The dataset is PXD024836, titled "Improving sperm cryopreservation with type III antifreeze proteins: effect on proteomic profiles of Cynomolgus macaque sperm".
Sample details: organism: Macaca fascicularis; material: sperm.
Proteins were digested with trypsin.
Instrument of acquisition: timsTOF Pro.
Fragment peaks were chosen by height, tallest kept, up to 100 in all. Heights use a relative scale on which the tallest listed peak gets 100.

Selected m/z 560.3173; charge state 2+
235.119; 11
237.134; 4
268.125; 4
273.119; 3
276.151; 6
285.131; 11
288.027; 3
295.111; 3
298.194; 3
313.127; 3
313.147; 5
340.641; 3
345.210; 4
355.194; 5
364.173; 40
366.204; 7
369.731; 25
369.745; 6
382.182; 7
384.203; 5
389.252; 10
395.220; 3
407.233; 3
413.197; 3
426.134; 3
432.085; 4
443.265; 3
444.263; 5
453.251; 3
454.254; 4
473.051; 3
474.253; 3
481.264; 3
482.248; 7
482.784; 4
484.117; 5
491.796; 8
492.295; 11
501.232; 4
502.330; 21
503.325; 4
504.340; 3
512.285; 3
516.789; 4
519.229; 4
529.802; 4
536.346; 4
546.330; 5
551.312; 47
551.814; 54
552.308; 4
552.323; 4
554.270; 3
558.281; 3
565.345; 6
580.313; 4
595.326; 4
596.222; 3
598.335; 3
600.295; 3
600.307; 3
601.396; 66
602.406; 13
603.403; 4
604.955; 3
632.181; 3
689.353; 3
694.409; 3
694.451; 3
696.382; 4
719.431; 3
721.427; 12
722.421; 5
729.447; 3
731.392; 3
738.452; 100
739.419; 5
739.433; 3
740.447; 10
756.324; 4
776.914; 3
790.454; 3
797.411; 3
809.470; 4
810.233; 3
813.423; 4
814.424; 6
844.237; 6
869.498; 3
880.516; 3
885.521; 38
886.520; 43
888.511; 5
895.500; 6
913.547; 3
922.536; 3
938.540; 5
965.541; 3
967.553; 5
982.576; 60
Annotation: b2 (235.119), int(HV) (237.134), int(FH) (285.131), b3-H2O (364.173), b6++ (366.204), y6++ (369.731), b3 (382.182), y3 (389.252), y7++ (443.265), y8-H2O++ (482.784), y8++ (491.796), b4-H2O (501.232), y4 (502.330), p-H2O++ (551.312), p-NH3++ (551.814), b5-H2O (600.307), y5 (601.396), y6-NH3 (721.427), b6 (731.392), y6 (738.452), b7-H2O (814.424), y7 (885.521), y7 isotope (886.520), y8-NH3 (965.541), y8 (982.576)
Best candidate: HPFHVITLR (near certain, 99%)
Mods: none
Chemical formula: C53H82N16O11
Mass error: -13.3 ppm
Share of listed intensity explained: 65%
Specificity: one end was not made by the enzyme